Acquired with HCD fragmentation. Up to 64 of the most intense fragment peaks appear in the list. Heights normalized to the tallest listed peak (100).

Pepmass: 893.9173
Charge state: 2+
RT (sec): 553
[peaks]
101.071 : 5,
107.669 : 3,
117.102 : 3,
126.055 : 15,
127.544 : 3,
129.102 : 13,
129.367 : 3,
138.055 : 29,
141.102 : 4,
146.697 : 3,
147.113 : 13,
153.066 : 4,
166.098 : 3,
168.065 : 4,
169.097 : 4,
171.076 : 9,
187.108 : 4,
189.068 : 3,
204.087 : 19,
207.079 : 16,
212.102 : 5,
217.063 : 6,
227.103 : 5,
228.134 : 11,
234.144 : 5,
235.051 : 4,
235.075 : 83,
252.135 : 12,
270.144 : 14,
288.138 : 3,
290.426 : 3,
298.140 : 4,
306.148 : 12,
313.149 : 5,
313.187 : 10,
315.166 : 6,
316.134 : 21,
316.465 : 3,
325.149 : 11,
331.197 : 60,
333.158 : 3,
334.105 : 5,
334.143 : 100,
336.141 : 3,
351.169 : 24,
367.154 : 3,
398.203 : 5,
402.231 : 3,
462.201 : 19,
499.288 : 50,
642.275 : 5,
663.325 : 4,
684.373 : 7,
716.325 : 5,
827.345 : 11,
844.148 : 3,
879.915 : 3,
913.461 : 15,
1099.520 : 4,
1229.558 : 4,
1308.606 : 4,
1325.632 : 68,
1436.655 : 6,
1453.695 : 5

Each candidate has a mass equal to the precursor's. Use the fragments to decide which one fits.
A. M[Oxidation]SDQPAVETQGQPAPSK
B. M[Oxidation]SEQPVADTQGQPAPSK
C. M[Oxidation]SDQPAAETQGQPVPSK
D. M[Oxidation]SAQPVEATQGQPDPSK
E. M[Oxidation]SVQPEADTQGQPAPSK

E, peptide M[Oxidation]SVQPEADTQGQPAPSK. Tally of matched b and y ions: 8 for A, 9 for B, 4 for C, 4 for D and 12 for E.

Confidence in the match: near certain, 99%
Ion assignments: {"334.14": "b3", "235.08": "b2", "1325.63": "y13", "331.20": "y3", "499.29": "y5", "316.13": "b3-H2O", "462.20": "b4", "207.08": "a2", "270.14": "b3-CH4SO", "129.10": "y1-H2O", "147.11": "y1", "306.15": "a3", "228.13": "internal-VQ", "313.19": "y3-H2O", "171.08": "b2-CH4SO", "684.37": "y7", "1436.66": "y14-NH3", "217.06": "b2-H2O", "315.17": "internal-SVQ", "234.14": "y2", "101.07": "Imm-Q", "398.20": "y8-NH3++", "642.28": "internal-PEADTQ", "227.10": "internal-PE", "1453.70": "y14", "169.10": "internal-PA", "1308.61": "y13-NH3", "141.10": "internal-PA-CO", "298.14": "internal-PEA", "663.33": "y13++", "187.11": "internal-SV", "402.23": "y4"}